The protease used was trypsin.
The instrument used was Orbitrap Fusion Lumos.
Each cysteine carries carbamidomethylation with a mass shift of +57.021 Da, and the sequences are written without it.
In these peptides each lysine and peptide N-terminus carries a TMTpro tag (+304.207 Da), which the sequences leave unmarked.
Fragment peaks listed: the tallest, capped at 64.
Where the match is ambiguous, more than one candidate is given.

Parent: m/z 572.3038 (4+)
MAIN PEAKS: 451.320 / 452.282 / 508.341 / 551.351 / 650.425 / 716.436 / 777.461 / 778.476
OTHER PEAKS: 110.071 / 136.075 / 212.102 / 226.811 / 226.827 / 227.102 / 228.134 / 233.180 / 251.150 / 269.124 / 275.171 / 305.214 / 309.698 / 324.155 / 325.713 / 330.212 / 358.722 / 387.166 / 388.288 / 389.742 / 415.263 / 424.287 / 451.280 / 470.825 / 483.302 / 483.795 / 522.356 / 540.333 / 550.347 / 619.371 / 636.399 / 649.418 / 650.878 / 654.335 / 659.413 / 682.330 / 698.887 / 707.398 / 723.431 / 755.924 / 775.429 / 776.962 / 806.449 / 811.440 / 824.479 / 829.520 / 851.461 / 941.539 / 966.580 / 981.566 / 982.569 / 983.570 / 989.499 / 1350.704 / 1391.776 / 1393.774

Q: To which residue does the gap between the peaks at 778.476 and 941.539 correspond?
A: The interval measures 163.063 and matches tyrosine (Y), residue mass 163.063.

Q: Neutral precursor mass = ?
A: It comes to 2285.186 Da, via (m/z − 1.00728) × 4.

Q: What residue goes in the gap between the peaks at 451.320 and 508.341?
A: The gap is 57.021, which matches glycine (G), residue mass 57.021.

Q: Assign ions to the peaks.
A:
b1+	452.28
b2+	551.35
y2+	508.34
b4+	778.48
y1+	451.32
b3+	650.43
a1+	424.29
imm. Y	136.08
y3+	636.40
tag ion	305.21
y4+	723.43
y5+	824.48
y3-NH3+	619.37
int(VQ)	228.13
b5+	941.54

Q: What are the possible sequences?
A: FVVQYATDSM[+15.9949]TSQGK (99%)
Likely also present: FPPEPNGYLHLGHAK/4 at m/z 572.07, with y2+ 522.36, y3+ 659.41, y4+ 716.44, b4+ 775.43, y5+ 829.52, y6+ 966.58